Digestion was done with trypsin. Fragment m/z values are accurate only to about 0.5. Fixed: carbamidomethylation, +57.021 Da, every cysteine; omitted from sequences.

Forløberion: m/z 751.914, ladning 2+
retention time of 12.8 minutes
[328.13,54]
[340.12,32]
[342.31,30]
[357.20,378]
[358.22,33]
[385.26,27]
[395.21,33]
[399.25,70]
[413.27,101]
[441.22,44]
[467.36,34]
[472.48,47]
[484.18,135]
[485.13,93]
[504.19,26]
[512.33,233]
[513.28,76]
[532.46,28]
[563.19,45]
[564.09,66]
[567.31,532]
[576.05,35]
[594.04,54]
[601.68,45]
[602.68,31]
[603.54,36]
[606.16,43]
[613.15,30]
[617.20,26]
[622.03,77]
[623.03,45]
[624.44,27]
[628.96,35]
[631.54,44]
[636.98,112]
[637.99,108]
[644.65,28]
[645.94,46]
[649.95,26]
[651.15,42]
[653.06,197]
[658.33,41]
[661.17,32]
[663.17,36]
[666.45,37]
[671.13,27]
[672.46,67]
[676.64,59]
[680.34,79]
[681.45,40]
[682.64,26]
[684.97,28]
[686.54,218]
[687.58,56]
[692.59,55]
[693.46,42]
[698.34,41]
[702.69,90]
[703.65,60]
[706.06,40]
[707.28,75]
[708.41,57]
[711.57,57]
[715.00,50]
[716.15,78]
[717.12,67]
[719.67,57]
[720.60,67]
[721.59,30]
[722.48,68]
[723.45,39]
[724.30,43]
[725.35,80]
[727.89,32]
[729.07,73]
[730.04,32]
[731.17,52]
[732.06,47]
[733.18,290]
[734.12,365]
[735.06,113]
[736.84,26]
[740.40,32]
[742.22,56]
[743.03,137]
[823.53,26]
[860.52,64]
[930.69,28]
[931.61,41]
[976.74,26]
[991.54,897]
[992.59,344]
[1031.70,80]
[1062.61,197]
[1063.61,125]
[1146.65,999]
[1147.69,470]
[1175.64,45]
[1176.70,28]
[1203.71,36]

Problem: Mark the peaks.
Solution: 328.13 is b3, 357.20 is y3, 358.22 is y3 isotope, 413.27 is a4, 441.22 is b4, 512.33 is b5, 513.28 is b5 isotope, 567.31 is y5-18, 653.06 is y12^2, 680.34 is b7, 681.45 is b7 isotope, 686.54 is b13^2, 702.69 is y13^2, 722.48 is y6, 723.45 is y6 isotope, 743.03 is precursor-18^2, 823.53 is y7, 991.54 is y9, 992.59 is y9 isotope, 1031.70 is b10, 1062.61 is y10, 1063.61 is y10 isotope, 1146.65 is b11, 1147.69 is b11 isotope, 1175.64 is y11, 1176.70 is y11 isotope

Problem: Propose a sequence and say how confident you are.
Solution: VVEIAPATHLDPQL [very strong]

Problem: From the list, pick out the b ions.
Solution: b3, b4, b5, b7, b10, b11 and b13.

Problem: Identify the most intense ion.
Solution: Identity of m/z 1146.65: b11 - the first 11 residues (VVEIAPATHLD), charge 1+.